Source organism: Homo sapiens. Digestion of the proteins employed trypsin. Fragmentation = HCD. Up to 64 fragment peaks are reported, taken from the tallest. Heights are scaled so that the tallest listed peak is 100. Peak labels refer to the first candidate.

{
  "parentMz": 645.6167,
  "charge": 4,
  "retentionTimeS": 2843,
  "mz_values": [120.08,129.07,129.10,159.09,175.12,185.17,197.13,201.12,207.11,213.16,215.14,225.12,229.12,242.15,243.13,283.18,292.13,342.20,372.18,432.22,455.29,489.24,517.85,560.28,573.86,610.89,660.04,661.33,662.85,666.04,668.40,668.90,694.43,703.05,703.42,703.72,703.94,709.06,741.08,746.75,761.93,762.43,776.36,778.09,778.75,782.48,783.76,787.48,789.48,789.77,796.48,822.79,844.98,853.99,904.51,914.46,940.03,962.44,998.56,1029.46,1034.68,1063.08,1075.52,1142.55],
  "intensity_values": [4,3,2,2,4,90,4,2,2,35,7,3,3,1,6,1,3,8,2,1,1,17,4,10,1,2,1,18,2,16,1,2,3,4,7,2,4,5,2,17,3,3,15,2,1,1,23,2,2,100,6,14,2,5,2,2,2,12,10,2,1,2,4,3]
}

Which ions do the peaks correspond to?
175.12 y1 +R
432.22 y3 +QE
489.24 y4 +G
560.28 y5 +A
661.33 y6 +T
776.36 y7 +D
962.44 y8 +W
1075.52 y9 +I
998.56 y17(2+)
666.04 y17(3+)
1063.08 y18(2+) +E
709.06 y18(3+)
746.75 y19(3+) +I
789.77 y20(3+) +E
822.79 y21(3+) +V
213.16 b2 +LV
342.20 b3 +E
455.29 b4 +I
185.17 a2
129.07 int AG
201.12 int VE-CO
215.14 int EI-CO
225.12 int EI-H2O
229.12 int VE
242.15 int LQ
243.13 int EI
283.18 int PGK
372.18 int EIE
159.09 imm. W

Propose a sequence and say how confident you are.
LVEIEPGKRIKLQIWDTAGQER - 0.99

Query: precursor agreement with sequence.
m/z calculated: 645.6131. Resulting error: +5.6 ppm.

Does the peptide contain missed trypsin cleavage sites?
3 altogether: after K8, R9 and K11.

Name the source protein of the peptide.
Ras-related protein Rab-39B (RAB39B, Q96DA2), residues 49 to 70.

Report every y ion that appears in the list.
y1, y3, y4, y5, y6, y7, y8, y9, y17, y18, y19, y20 and y21.